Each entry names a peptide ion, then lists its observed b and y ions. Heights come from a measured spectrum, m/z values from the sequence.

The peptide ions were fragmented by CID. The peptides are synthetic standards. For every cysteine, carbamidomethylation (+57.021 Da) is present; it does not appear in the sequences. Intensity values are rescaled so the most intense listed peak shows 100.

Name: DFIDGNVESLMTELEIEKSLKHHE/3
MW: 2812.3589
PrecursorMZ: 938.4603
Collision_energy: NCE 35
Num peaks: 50
263.103 1 b2
285.119 1 y2
332.182 1 y5++
376.187 2 b3
422.178 1 y3
491.214 2 b4
504.267 1 y8++
548.235 1 b5
550.273 1 y4
560.809 1 y9++
625.330 1 y10++
662.278 2 b6
663.357 1 y5
681.872 1 y11++
746.394 1 y12++
750.389 2 y6
761.346 6 b7
796.918 4 y13++
862.438 7 y14++
878.484 1 y7
890.389 2 b8
918.980 6 y15++
962.496 17 y16++
977.421 1 b9
1007.527 1 y8
1027.017 56 y17++
1032.496 1 b18++
1076.551 23 y18++
1090.505 1 b10
1120.611 1 y9
1132.554 1 b20++
1133.573 13 y19++
1162.083 41 y20++
1196.601 1 b21++
1219.597 100 y21++
1249.654 1 y10
1265.131 1 b22++
1276.139 29 y22++
1322.593 1 b12
1333.660 1 b23++
1349.673 1 y23++
1362.738 1 y11
1451.636 1 b13
1491.780 1 y12
1564.720 1 b14
1592.828 1 y13
1693.763 1 b15
1723.868 1 y14
1923.984 1 y16
1935.889 1 b17

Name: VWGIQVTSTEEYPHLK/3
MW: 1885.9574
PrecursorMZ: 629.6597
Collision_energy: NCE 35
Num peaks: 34
247.658 1 y4++
260.197 1 y2
286.155 10 b2
329.190 1 y5++
343.176 2 b3
397.256 1 y3
456.261 1 b4
458.232 1 y7++
494.309 5 y4
508.756 2 y8++
552.272 1 y9++
584.319 2 b5
602.796 2 y10++
652.330 2 y11++
657.372 3 y5
683.388 1 b6
716.359 8 y12++
772.901 3 y13++
784.435 1 b7
786.414 3 y6
801.412 100 y14++
814.391 1 b14++
870.933 2 b15++
871.467 2 b8
894.452 10 y15++
915.457 2 y7
972.515 1 b9
1016.505 1 y8
1101.557 1 b10
1103.537 1 y9
1204.584 1 y10
1230.600 1 b11
1303.653 1 y11
1393.663 1 b12

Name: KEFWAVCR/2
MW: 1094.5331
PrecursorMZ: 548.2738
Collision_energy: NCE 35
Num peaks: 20
175.119 3 y1
253.131 1 y4++
258.145 8 b2
296.150 1 b4++
335.150 12 y2
346.171 1 y5++
381.203 1 b6++
405.213 11 b3
419.705 1 y6++
434.218 19 y3
461.218 1 b7++
484.226 4 y7++
505.255 38 y4
591.293 8 b4
662.330 5 b5
691.334 47 y5
761.398 6 b6
838.403 100 y6
921.429 5 b7
967.445 86 y7

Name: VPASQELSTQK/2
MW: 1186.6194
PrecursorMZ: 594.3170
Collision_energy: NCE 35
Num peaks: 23
197.128 2 b2
268.166 2 b3
275.171 1 y2
353.193 1 y6++
355.198 1 b4
376.219 3 y3
417.222 1 y7++
460.738 4 y8++
463.251 9 y4
483.256 3 b5
496.256 1 y9++
544.783 100 y10++
576.335 46 y5
612.299 2 b6
705.378 7 y6
725.383 4 b7
812.415 1 b8
833.436 5 y7
913.463 1 b9
920.468 13 y8
991.505 16 y9
1041.521 2 b10
1088.558 3 y10

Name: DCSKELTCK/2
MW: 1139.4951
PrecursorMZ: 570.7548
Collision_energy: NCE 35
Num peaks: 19
246.100 2 b4++
261.141 1 y4++
276.065 8 b2
307.143 7 y2
363.097 4 b3
367.163 2 b6++
408.191 14 y3
433.226 12 y7++
491.192 8 b4
497.702 9 b8++
513.241 100 y8++
521.275 25 y4
620.234 8 b5
650.318 19 y5
733.319 9 b6
778.413 13 y6
834.366 4 b7
865.445 25 y7
994.397 9 b8

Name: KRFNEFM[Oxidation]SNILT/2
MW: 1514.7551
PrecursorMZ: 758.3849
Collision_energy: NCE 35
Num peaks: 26
233.150 1 y2
285.203 2 b2
346.234 1 y3
411.716 1 b6++
432.272 1 b3
460.277 1 y4
485.234 1 b7++
546.315 3 b4
547.309 2 y5
585.772 8 b9++
642.314 72 b10++
675.357 7 b5
694.337 1 y11++
694.344 1 y6
698.856 100 b11++
822.426 5 b6
841.412 2 y7
969.461 8 b7
970.455 3 y8
1056.493 2 b8
1084.498 1 y9
1170.536 3 b9
1231.566 1 y10
1283.620 4 b10
1387.667 2 y11
1396.704 1 b11

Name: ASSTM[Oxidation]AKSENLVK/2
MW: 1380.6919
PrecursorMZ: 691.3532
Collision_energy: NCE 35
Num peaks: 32
246.108 24 b3
246.181 24 y2
345.195 1 y6++
347.156 5 b4
347.165 5 b7++
359.265 10 y3
390.681 1 b8++
409.243 3 y7++
455.203 3 b9++
473.308 65 y4
494.192 19 b5
512.224 27 b10++
518.279 17 y9++
565.229 19 b6
568.766 100 b11++
568.803 100 y10++
602.351 21 y5
612.319 96 y11++
618.300 18 b12++
655.835 48 y12++
693.324 1 b7
780.356 10 b8
817.478 68 y7
888.515 72 y8
909.398 38 b9
1023.441 18 b10
1035.550 24 y9
1136.525 60 b11
1136.598 60 y10
1223.630 5 y11
1235.594 70 b12
1310.662 1 y12

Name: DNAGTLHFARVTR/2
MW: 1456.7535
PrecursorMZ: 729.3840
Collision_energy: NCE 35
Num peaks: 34
230.077 1 b2
276.167 1 y2
301.114 1 b3
355.167 1 b7++
358.136 1 b4
375.224 2 y6++
375.235 2 y3
443.754 2 y7++
459.183 1 b5
464.220 1 b9++
500.296 2 y8++
531.336 1 y4
542.270 4 b10++
550.820 1 y9++
572.267 1 b6
579.331 3 y10++
591.804 1 b11++
602.373 2 y5
614.849 11 y11++
642.328 6 b12++
671.871 100 y12++
709.326 4 b7
749.442 1 y6
856.395 2 b8
886.501 2 y7
927.432 1 b9
999.585 1 y8
1083.533 2 b10
1100.632 1 y9
1157.654 1 y10
1182.601 1 b11
1228.691 1 y11
1283.649 4 b12
1342.734 1 y12

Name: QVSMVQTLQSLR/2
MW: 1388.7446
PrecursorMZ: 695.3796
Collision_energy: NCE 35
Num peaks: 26
228.134 9 b2
288.203 7 y2
315.166 3 b3
359.216 1 y6++
375.235 40 y3
423.246 1 y7++
446.207 5 b4
472.780 4 y8++
503.294 50 y4
538.300 3 y9++
545.275 15 b5
581.816 12 y10++
616.378 25 y5
631.350 6 y11++
673.334 12 b6
717.425 55 y6
774.381 5 b7
845.484 100 y7
887.466 13 b8
944.552 39 y8
1015.524 15 b9
1075.593 11 y9
1102.556 4 b10
1162.625 63 y10
1215.640 6 b11
1261.693 1 y11

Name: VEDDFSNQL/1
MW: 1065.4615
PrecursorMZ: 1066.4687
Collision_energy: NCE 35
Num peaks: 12
344.145 1 b3
374.203 2 y3
459.172 2 b4
461.235 11 y4
606.241 11 b5
608.304 10 y5
693.273 10 b6
723.331 4 y6
807.316 29 b7
838.358 11 y7
935.374 100 b8
967.400 1 y8

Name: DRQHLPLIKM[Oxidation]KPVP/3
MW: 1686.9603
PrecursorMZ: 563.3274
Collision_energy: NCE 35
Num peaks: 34
215.139 1 y2
269.130 6 b4++
272.135 2 b2
294.165 1 y5++
312.192 6 y3
325.672 25 b5++
358.212 25 y6++
374.198 7 b6++
400.194 2 b3
414.754 1 y7++
430.741 18 b7++
440.287 3 y4
471.296 2 y8++
487.283 15 b8++
519.823 42 y9++
537.253 31 b4
551.330 7 b9++
576.365 2 y10++
587.322 4 y5
624.848 1 b10++
644.894 1 y11++
650.337 59 b5
688.895 9 b11++
708.923 1 y12++
715.417 7 y6
737.422 3 b12++
786.956 100 b13++
786.974 100 y13++
828.501 6 y7
860.474 4 b7
941.585 1 y8
973.558 5 b8
1038.638 5 y9
1101.653 1 b9

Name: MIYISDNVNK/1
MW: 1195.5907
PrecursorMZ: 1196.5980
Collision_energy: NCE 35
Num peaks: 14
360.224 4 y3
408.195 29 b3
474.267 76 y4
521.279 15 b4
589.294 27 y5
608.311 6 b5
676.326 84 y6
723.338 9 b6
789.410 53 y7
837.381 22 b7
936.450 100 b8
952.473 92 y8
1050.492 13 b9
1065.557 5 y9